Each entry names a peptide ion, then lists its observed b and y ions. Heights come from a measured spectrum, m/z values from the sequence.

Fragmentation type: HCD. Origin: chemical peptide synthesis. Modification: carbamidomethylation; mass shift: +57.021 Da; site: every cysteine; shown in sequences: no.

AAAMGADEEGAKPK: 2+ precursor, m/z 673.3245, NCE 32
143.081	33	b2
147.113	12	y1
214.119	76	b3
244.166	32	y2
372.261	12	y3
402.181	11	b5
500.319	19	y5
501.249	10	y10^2+
566.769	37	y11^2+
602.287	63	y12^2+
637.806	25	y13^2+
873.431	26	y8
944.468	18	y9
1001.490	100	y10
1132.530	27	y11
1203.567	13	y12

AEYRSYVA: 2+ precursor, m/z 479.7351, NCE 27
189.123	18	y2
201.087	19	b2
304.145	1	b5^2+
352.187	1	y3
364.150	1	b3
385.677	14	b6^2+
435.211	3	b7^2+
439.219	1	y4
444.217	1	y7^2+
520.251	5	b4
595.320	4	y5
607.283	6	b5
758.383	38	y6
770.347	100	b6
869.415	28	b7
887.426	4	y7

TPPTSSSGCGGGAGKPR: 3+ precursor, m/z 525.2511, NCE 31
175.119	2	y1
199.108	21	b2
264.666	2	y5^2+
272.172	6	y2
293.177	3	y6^2+
296.160	2	b3
321.688	3	y7^2+
350.198	5	y8^2+
430.214	3	y9^2+
457.288	6	y4
502.241	3	y11^2+
545.757	5	y12^2+
585.347	3	y6
589.273	11	y13^2+
639.796	10	y14^2+
642.368	3	y7
688.323	100	y15^2+
699.390	8	y8
715.326	2	b8
736.849	3	y16^2+
916.442	2	y10

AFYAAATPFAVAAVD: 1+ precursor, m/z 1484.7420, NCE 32
219.113	34	b2
382.176	100	b3
453.213	90	b4
524.250	82	b5
595.287	55	b6
696.335	36	b7
789.414	10	y8

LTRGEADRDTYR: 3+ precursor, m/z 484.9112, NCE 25
175.119	28	y1
215.139	5	b2
338.182	5	y2
355.683	100	y5^2+
371.240	6	b3
439.230	31	y3
448.715	77	y7^2+
450.238	17	b8^2+
507.752	65	b9^2+
541.747	23	y9^2+
554.257	19	y4
557.304	41	b5
558.276	17	b10^2+
639.807	67	b11^2+
743.368	46	b7

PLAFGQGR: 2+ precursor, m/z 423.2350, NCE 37
175.119	16	y1
211.144	35	b2
232.140	5	y2
282.181	8	b3
282.648	1	y5^2+
360.199	3	y3
417.220	23	y4
564.289	37	y5
635.326	100	y6
748.410	46	y7

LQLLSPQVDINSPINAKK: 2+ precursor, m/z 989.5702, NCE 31
147.113	4	y1
242.150	100	b2
275.208	5	y2
346.245	3	y3
355.234	75	b3
460.288	8	y4
468.318	8	b4
555.350	9	b5
670.425	20	y6
712.399	24	y13^2+
755.915	11	y14^2+
757.457	11	y7
812.457	3	y15^2+
868.999	4	y16^2+
871.500	13	y8
984.584	13	y9
1099.611	16	y10
1198.679	10	y11
1405.769	3	b13
1423.790	52	y13
1510.822	19	y14
1623.906	3	y15
1736.990	1	y16

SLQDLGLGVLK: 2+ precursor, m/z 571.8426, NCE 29
147.113	67	y1
201.123	90	b2
260.197	44	y2
329.182	22	b3
416.287	33	y4
444.209	23	b4
471.785	58	y9^2+
528.327	10	y10^2+
557.293	13	b5
586.392	80	y6
614.314	9	b6
699.476	26	y7
727.398	10	b7
814.503	100	y8
942.562	88	y9

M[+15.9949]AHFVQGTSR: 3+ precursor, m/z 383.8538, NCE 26
175.119	7	y1
182.103	3	y3^2+
210.614	1	y4^2+
219.080	1	b2
252.107	1	b4^2+
262.151	15	y2
274.643	2	y5^2+
301.641	3	b5^2+
324.177	1	y6^2+
356.139	11	b3
363.199	14	y3
365.671	2	b6^2+
394.181	1	b7^2+
397.711	1	y7^2+
420.220	100	y4
466.241	2	y8^2+
501.759	2	y9^2+
503.207	18	b4
548.279	35	y5
602.276	24	b5
647.347	2	y6
730.334	1	b6
787.356	1	b7
794.416	2	y7

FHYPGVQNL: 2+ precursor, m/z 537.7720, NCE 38
132.102	19	y1
246.145	11	y2
273.129	4	b4^2+
285.135	81	b2
448.198	100	b3
602.272	38	b5
627.346	2	y6
701.341	20	b6
829.399	5	b7
943.442	1	b8

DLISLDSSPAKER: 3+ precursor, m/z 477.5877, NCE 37
175.119	24	y1
229.118	63	b2
300.677	30	y5^2+
304.162	8	y2
342.202	2	b3
344.193	9	y6^2+
387.709	13	y7^2+
429.234	5	b4
432.257	8	y3
445.222	24	y8^2+
501.764	13	y9^2+
503.294	13	y4
545.280	23	y10^2+
600.346	100	y5
601.822	3	y11^2+
687.378	33	y6
774.410	73	y7
889.437	93	y8
999.499	1	b10
1002.521	13	y9
1089.553	13	y10

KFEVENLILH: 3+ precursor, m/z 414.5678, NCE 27
156.077	100	y1
191.626	2	y3^2+
248.168	6	y4^2+
269.161	80	y2
276.171	9	b2
305.190	2	y5^2+
317.166	3	b5^2+
382.245	55	y3
405.213	34	b3
430.729	1	b7^2+
487.271	4	b8^2+
495.329	20	y4
504.282	58	b4
609.372	19	y5
633.324	21	b5
738.414	1	y6
747.367	23	b6
860.451	5	b7